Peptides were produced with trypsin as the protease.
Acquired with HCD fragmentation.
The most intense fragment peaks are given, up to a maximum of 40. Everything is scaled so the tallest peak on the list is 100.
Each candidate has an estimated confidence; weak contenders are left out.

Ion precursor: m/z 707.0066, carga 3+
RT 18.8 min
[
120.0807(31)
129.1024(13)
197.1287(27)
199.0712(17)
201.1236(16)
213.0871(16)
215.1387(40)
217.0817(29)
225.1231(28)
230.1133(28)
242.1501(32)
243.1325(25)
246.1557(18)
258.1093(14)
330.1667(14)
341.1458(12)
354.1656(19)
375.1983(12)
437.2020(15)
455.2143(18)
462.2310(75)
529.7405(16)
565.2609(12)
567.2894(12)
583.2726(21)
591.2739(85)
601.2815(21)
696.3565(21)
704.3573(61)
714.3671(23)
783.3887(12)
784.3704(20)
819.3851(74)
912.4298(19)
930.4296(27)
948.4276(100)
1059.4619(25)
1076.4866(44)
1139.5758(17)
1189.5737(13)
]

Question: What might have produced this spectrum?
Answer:
* ELETQISELQEDLESERA, probability 99%

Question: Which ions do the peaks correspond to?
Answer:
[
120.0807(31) unassigned
129.1024(13) unassigned
197.1287(27) unassigned
199.0712(17) SE-H2O internal
201.1236(16) IS internal
213.0871(16) unassigned
215.1387(40) a(2)
217.0817(29) SE internal
225.1231(28) b(2)-H2O
230.1133(28) TQ internal
242.1501(32) QI internal
243.1325(25) b(2)
246.1557(18) y(2)
258.1093(14) QE internal
330.1667(14) ISE internal
341.1458(12) unassigned
354.1656(19) b(3)-H2O
375.1983(12) y(3)
437.2020(15) unassigned
455.2143(18) b(4)-H2O
462.2310(75) y(4)
529.7405(16) y(9)-H2O^2
565.2609(12) unassigned
567.2894(12) unassigned
583.2726(21) b(5)-H2O
591.2739(85) y(5)
601.2815(21) b(5)
696.3565(21) b(6)-H2O
704.3573(61) y(6)
714.3671(23) b(6)
783.3887(12) b(7)-H2O
784.3704(20) b(7)-NH3
819.3851(74) y(7)
912.4298(19) b(8)-H2O
930.4296(27) unassigned
948.4276(100) y(8)
1059.4619(25) y(9)-NH3
1076.4866(44) y(9)
1139.5758(17) unassigned
1189.5737(13) y(10)
]

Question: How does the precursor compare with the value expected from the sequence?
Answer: The expected m/z is 707.0061, making the error +0.7 ppm.

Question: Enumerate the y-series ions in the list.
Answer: y2, y3, y4, y5, y6, y7, y8, y9 and y10.

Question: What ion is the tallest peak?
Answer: The peak at m/z 948.4276 is assigned to y(8), which represents the last 8 residues (EDLESERA), charge 1+.

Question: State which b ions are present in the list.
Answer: b2, b5 and b6.